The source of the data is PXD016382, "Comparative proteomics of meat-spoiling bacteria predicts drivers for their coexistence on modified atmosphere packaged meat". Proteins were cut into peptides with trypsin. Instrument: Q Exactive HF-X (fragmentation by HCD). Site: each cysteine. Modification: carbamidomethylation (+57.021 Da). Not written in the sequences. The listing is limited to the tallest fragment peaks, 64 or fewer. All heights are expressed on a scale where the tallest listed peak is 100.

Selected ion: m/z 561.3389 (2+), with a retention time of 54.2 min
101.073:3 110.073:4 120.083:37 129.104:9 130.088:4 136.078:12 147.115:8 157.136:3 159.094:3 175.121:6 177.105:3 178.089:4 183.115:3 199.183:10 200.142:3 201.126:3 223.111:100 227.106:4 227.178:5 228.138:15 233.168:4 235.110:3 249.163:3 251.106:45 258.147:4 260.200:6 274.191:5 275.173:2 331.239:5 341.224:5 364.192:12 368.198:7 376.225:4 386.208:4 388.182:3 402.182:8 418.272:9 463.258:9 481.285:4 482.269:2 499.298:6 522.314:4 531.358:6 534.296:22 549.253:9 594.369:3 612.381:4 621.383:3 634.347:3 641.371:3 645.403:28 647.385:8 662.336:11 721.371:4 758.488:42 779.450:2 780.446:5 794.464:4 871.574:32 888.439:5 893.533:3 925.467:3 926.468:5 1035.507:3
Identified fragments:
y1-18 129.104
y1-17 130.088
Imm-Y 136.078
y1 147.115
int LS-18 183.115
int II-28 199.183
int IN-28 200.142
int LS 201.126
a2 223.111
int II 227.178
int IN 228.138
b2 251.106
y2 260.200
y3 331.239
int IIN 341.224
b3 364.192
int NLSA 386.208
y4 418.272
y5 531.358
y6 645.403
y7 758.488
y8 871.574
Sequence: SYIINLSAIK (0.99)
Modified residues: none; Elemental formula: C52H88N12O15; Theoretical neutral mass: 1120.6492 Da; Precursor error: +12.5 ppm; Cleavages seen: 8 of 9; Protein: DNA-binding response regulator (CNY62_09160, A0A1D2KXN5); Position in protein: 202-211; Species: Brochothrix thermosphacta; Observed mass: 1120.663 Da; Residues whose order the peaks leave open: S1-Y2